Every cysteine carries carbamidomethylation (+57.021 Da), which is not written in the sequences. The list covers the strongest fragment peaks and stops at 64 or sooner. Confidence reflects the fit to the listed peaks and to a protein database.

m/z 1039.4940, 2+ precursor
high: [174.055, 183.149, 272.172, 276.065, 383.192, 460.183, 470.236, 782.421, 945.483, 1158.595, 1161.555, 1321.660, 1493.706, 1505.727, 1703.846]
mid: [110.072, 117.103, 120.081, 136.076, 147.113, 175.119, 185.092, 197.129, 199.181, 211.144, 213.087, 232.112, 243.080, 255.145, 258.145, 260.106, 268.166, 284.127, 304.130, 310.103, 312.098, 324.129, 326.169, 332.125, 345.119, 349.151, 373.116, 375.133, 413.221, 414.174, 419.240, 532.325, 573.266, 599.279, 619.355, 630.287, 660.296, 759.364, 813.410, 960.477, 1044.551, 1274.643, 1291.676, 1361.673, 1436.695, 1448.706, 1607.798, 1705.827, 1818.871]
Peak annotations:
y12: 1493.706
y7: 945.483
y10: 1321.660
y9: 1158.595
y14: 1703.846
y2: 272.172
internal CD: 276.065
internal PL-28: 183.149
internal DPLG: 383.192
y6: 782.421
b3: 375.133
y5: 619.355
y1: 175.119
y3: 419.240
y8: 1044.551
internal PL: 211.144
b2: 260.106
y11: 1436.695
Imm-F: 120.081
internal CDP: 373.116
Imm-Y: 136.076
internal DP: 213.087
internal PLG: 268.166
internal DPL: 326.169
y2-17: 255.145
internal DP-28: 185.092
a2: 232.112
y15: 1818.871
y4: 532.325
internal PLGDYN: 660.296
Leading candidate: VCDPLGDYNVYYSLFPR
Certainty: 90%
PTMs: only the fixed ones; Calculated monoisotopic mass: 2076.9615 Da; Error: +5.7 ppm; Intensity explained: 60%; Cleavages seen: 14 of 16; Measured neutral mass: 2076.973 Da; Order not shown by the fragments: V1-C2, P4-L5

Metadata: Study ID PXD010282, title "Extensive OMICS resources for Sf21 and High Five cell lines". The study covers Spodoptera frugiperda and Trichoplusia ni. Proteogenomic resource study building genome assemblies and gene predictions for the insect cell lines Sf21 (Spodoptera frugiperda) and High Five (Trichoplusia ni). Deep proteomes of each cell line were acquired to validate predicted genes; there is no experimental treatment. Sample details: strain: Sf21; material: cells; extract: tryptic peptides, high pH reversed-phase prefractionated; method: MaxQuant Andromeda peak list, HCD FTMS. The digesting enzyme was trypsin. Charge deconvolution was applied to those fragments whose charge was readable.